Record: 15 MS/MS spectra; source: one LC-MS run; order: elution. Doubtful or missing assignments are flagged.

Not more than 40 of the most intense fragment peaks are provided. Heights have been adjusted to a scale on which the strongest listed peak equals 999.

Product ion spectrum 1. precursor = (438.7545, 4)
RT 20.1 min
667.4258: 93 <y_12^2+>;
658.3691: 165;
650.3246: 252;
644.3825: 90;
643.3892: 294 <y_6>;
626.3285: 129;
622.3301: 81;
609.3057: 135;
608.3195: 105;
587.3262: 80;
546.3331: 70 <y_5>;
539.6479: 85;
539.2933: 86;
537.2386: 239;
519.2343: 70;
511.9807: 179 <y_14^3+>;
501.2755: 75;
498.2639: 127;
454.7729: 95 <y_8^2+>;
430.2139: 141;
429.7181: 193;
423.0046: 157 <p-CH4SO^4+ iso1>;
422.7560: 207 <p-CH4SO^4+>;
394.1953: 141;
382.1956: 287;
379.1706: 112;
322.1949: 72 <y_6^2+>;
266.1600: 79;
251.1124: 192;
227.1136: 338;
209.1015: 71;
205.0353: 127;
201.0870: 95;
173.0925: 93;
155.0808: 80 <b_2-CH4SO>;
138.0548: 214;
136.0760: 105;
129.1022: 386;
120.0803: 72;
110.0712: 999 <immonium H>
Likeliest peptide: AM[Oxidation]AEALIKHKPSVKGR (high)

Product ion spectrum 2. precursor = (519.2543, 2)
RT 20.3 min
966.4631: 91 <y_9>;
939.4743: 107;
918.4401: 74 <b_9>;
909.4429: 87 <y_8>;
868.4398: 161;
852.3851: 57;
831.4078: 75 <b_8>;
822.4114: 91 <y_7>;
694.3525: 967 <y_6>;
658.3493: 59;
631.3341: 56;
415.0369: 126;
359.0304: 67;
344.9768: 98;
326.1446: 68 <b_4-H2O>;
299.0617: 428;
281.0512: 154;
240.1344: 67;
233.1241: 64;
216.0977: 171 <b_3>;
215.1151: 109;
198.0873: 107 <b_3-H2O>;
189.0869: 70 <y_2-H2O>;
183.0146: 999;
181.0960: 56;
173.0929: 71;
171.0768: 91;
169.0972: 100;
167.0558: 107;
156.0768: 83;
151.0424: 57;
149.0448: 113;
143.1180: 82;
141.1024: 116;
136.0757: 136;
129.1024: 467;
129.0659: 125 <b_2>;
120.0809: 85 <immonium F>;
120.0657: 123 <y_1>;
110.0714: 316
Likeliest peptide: AGSQPRFSST (very high)

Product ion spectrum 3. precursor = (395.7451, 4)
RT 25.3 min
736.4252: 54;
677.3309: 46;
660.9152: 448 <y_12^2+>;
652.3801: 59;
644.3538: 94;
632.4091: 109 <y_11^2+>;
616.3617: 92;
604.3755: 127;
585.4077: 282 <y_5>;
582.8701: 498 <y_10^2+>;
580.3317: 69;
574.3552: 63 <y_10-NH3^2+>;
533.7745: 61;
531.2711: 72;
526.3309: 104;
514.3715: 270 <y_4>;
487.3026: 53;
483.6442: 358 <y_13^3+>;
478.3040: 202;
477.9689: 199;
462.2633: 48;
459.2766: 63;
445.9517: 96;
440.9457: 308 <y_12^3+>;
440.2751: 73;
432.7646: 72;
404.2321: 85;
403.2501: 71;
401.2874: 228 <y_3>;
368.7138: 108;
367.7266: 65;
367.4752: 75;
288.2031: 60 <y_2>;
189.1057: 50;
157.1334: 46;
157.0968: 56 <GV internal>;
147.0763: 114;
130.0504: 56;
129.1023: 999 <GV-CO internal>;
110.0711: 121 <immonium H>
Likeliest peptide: MKGVGTRHKALIRI (very high)

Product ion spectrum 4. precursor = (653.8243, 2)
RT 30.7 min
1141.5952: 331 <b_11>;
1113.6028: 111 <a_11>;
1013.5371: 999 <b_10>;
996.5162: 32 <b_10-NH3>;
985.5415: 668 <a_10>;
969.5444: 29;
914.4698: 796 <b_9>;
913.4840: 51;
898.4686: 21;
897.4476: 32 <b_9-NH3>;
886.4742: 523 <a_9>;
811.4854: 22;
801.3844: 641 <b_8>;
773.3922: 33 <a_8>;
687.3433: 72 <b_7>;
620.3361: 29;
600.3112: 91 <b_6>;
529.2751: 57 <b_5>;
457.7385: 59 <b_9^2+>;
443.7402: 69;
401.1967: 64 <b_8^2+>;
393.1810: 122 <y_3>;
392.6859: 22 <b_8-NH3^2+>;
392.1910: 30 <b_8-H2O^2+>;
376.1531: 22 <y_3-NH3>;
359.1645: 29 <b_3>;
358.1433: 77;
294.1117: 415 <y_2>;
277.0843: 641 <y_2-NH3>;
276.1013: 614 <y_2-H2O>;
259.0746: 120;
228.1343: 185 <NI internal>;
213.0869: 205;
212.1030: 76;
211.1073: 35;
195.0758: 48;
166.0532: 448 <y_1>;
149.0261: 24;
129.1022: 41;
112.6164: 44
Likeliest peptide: SDRVAASNIVQM[Oxidation] (very high)

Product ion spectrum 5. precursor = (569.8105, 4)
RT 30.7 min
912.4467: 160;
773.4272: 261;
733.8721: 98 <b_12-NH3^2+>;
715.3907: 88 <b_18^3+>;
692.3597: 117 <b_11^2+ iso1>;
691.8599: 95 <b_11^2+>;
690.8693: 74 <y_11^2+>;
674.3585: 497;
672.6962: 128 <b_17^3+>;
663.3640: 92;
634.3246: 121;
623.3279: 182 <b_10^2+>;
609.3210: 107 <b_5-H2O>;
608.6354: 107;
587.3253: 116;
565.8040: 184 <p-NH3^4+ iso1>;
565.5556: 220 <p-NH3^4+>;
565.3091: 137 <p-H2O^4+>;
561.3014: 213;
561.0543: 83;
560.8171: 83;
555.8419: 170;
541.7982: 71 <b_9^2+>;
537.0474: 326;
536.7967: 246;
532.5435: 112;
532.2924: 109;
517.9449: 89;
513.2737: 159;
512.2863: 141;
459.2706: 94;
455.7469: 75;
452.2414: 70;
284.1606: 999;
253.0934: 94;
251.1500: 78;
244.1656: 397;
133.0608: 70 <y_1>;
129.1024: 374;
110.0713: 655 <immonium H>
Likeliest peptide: NARERIVGWYHTGPKLHKN (high)
Likely interfering peptide: DHLRKEEQKSTNIEDLHVSQAVNR (5+), giving 253.0934 is b_2, 459.2706 is y_4, 587.3253 is y_5, 674.3585 is y_6, 773.4272 is y_7

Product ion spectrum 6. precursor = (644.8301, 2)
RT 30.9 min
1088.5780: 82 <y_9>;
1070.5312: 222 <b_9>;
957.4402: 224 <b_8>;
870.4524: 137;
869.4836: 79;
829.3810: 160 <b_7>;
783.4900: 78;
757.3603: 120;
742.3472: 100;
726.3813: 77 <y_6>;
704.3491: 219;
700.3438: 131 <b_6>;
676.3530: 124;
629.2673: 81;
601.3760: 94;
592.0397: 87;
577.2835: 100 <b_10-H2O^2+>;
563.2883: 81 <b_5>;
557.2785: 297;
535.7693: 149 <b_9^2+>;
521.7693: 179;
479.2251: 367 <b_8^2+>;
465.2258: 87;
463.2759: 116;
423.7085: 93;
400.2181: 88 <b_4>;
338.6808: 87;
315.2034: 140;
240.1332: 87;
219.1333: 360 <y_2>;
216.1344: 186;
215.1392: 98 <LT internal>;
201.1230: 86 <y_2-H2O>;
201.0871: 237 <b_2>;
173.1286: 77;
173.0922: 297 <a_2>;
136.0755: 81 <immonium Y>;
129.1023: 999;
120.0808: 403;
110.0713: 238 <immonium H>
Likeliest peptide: AEKAYHEQLTV (very high)

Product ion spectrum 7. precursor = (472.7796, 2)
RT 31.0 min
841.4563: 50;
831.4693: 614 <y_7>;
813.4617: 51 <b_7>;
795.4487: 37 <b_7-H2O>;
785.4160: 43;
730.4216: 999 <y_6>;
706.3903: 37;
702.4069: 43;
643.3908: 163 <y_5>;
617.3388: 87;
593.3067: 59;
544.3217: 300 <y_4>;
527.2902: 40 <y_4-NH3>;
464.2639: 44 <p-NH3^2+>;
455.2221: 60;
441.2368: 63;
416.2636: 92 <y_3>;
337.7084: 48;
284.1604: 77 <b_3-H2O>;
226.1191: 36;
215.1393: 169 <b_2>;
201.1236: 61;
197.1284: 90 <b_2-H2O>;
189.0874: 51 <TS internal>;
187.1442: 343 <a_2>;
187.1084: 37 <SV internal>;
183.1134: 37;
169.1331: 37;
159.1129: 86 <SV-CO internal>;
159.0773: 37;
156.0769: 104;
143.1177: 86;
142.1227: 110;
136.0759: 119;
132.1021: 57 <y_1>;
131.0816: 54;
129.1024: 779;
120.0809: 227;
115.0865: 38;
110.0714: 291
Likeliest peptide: ITSVQQRL (very high)

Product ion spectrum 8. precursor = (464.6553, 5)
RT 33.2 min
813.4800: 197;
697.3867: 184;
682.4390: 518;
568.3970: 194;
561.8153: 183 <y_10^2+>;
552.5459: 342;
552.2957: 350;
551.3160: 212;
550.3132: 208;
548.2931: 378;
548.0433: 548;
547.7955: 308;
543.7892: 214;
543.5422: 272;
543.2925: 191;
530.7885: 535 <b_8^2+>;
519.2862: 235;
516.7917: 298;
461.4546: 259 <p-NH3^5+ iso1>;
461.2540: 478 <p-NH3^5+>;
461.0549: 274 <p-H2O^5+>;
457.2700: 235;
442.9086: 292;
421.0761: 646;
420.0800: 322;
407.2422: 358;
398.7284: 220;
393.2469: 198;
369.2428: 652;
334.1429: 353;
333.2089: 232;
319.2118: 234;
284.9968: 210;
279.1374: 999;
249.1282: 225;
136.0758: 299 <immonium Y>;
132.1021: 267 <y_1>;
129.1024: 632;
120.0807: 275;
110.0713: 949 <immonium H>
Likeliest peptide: RERIVGWYHTGPKLHKNDI (low)

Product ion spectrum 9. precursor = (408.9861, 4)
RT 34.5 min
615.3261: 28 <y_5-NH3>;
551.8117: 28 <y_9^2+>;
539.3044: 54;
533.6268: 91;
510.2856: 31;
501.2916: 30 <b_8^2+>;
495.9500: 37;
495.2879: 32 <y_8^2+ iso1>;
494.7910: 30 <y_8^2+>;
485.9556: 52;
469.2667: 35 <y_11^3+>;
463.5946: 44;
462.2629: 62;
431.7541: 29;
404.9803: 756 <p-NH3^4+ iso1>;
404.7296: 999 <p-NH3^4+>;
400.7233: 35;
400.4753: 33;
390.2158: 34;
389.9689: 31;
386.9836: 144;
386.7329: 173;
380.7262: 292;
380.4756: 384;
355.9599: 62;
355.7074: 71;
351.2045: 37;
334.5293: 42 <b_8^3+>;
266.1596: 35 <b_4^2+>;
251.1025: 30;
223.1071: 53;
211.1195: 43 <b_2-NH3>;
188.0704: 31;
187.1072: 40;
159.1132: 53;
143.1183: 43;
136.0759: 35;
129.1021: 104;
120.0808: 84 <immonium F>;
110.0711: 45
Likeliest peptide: ARFRNISRIMRVN (high)

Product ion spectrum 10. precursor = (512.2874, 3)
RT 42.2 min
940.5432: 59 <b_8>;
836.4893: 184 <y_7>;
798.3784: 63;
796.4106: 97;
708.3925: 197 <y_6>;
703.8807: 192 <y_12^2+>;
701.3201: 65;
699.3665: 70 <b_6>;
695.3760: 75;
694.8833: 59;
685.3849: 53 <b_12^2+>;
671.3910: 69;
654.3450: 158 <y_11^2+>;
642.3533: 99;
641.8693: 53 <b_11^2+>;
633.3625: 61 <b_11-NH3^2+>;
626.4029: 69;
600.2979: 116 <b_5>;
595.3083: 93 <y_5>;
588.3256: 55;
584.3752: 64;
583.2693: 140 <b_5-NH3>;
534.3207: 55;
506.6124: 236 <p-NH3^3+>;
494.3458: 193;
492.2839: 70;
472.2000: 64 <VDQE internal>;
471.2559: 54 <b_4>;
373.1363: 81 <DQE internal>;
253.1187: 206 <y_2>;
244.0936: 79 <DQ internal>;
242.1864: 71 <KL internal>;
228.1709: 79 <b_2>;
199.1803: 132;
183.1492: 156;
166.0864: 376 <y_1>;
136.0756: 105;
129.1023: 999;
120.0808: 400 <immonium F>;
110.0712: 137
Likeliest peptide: KVDQEVKLKVDSF (very high)

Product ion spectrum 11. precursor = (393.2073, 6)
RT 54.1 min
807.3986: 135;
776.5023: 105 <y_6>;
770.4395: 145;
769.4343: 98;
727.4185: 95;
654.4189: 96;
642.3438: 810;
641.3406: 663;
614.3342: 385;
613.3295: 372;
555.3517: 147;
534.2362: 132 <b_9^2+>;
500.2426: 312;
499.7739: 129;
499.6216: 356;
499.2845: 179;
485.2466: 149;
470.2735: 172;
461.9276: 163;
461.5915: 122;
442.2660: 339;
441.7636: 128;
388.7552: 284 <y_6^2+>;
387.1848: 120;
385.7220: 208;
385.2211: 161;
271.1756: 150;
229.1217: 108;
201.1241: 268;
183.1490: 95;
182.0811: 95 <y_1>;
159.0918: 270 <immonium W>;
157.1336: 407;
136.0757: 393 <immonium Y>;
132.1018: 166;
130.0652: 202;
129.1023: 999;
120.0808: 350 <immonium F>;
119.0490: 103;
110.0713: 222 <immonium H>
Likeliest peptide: YGHFGRDSFPWEVPKKLKY (low)

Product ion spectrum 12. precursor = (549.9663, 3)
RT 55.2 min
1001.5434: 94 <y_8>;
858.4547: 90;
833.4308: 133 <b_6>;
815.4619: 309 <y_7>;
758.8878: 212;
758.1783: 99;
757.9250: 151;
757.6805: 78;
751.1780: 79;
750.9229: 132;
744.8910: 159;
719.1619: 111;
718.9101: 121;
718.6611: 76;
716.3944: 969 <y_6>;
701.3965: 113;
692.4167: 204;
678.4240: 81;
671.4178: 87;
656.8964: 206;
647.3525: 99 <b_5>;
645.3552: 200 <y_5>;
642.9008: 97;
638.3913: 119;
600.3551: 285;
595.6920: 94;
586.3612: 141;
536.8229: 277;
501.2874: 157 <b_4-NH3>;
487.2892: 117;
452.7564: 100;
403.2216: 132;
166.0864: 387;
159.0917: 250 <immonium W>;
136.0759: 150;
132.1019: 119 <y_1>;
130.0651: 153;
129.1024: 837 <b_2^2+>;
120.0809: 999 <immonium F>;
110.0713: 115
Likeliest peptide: KKNFEWVAERVEL (very high)

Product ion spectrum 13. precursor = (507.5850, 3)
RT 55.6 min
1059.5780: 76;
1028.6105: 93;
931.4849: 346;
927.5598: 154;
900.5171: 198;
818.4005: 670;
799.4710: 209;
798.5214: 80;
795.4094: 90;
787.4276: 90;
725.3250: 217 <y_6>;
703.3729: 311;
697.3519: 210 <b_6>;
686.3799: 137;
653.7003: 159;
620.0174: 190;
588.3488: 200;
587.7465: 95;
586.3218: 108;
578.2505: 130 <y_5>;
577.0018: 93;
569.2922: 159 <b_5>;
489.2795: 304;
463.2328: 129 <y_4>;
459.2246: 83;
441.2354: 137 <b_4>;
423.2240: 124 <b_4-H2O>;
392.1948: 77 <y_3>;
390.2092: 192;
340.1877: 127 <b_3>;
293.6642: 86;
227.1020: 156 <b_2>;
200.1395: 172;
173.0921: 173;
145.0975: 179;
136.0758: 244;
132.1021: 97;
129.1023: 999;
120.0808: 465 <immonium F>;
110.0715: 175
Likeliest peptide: PELTQQVFDAKNM (very high)
Likely interfering peptide: ATETVRSILKIDDVVNTR (4+), giving 173.0921 is b_2, 390.2092 is y_3, 489.2795 is y_4, 588.3488 is y_5, 703.3729 is y_6, 818.4005 is y_7, 931.4849 is y_8, 1059.5780 is y_9

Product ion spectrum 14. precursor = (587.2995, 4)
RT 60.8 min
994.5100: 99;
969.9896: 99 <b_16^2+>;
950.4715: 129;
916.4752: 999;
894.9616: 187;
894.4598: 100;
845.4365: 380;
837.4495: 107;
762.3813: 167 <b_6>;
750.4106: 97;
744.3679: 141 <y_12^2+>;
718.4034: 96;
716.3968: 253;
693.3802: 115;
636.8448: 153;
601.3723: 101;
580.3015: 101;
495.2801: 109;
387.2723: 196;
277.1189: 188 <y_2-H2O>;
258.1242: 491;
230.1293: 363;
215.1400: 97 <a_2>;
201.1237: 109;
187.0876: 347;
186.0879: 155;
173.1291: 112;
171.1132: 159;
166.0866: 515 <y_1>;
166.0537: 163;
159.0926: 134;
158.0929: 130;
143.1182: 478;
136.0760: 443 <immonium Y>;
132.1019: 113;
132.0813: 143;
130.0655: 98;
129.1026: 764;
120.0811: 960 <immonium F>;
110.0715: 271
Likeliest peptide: ELYREAPIDKKGNFNYIEF (low)

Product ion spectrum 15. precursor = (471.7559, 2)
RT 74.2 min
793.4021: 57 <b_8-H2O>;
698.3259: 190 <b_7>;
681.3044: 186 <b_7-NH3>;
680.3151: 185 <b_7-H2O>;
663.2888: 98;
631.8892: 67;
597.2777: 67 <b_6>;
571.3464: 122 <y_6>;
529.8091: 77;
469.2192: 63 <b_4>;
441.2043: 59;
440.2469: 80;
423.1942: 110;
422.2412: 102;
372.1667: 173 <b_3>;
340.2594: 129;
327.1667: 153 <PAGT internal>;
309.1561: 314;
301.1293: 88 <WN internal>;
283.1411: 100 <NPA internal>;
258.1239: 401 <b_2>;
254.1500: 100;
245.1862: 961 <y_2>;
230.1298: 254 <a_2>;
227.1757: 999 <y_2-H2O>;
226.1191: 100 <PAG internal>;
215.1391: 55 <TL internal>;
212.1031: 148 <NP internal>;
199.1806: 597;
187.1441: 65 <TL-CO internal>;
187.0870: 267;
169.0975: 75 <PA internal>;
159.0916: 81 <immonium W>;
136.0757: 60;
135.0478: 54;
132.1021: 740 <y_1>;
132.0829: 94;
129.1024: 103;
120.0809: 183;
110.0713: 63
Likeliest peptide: AWNPAGTLL (very high)

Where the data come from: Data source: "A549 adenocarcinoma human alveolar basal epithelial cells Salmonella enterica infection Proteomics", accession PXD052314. Species in the dataset: Escherichia coli and Homo sapiens. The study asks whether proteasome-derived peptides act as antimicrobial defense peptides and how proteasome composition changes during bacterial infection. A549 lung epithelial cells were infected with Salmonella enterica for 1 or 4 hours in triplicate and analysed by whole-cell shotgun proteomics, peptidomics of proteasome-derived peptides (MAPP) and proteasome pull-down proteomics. Sample conditions: strain: A549; material: cells. Data were acquired on peptides that had not been treated with a protease. Setup: Orbitrap Exploris 480, HCD.